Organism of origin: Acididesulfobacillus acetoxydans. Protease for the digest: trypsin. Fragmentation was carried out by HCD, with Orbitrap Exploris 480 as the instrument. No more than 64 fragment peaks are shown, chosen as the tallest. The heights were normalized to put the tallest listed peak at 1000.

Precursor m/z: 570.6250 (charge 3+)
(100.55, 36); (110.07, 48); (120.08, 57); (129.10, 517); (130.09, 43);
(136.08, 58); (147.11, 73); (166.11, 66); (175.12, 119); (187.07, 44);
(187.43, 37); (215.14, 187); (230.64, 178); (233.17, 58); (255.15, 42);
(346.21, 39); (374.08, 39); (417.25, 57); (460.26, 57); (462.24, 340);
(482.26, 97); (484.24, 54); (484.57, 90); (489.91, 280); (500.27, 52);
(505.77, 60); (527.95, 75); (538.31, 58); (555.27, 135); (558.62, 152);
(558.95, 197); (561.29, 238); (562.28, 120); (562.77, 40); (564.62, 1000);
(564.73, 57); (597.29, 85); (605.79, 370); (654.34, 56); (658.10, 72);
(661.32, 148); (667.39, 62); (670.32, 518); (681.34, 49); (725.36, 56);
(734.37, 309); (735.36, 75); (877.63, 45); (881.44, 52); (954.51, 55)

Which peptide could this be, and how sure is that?
ELKETADKYGDERR (confidence 0.99)

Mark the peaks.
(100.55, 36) none; (110.07, 48) none; (120.08, 57) none; (129.10, 517) none; (130.09, 43) none;
(136.08, 58) immonium Y; (147.11, 73) none; (166.11, 66) y2++; (175.12, 119) y1; (187.07, 44) internal-AD;
(187.43, 37) none; (215.14, 187) a2; (230.64, 178) y3++; (233.17, 58) none; (255.15, 42) none;
(346.21, 39) none; (374.08, 39) none; (417.25, 57) none; (460.26, 57) y3; (462.24, 340) y7++;
(482.26, 97) b4-H2O; (484.24, 54) none; (484.57, 90) none; (489.91, 280) y12+++; (500.27, 52) b4;
(505.77, 60) none; (527.95, 75) none; (538.31, 58) none; (555.27, 135) y9++; (558.62, 152) none;
(558.95, 197) none; (561.29, 238) none; (562.28, 120) none; (562.77, 40) none; (564.62, 1000) prec-H2O+++;
(564.73, 57) none; (597.29, 85) y10-NH3++; (605.79, 370) y10++; (654.34, 56) b6-H2O; (658.10, 72) none;
(661.32, 148) y11-H2O++; (667.39, 62) none; (670.32, 518) y11++; (681.34, 49) none; (725.36, 56) y12-H2O++;
(734.37, 309) y12++; (735.36, 75) none; (877.63, 45) none; (881.44, 52) none; (954.51, 55) none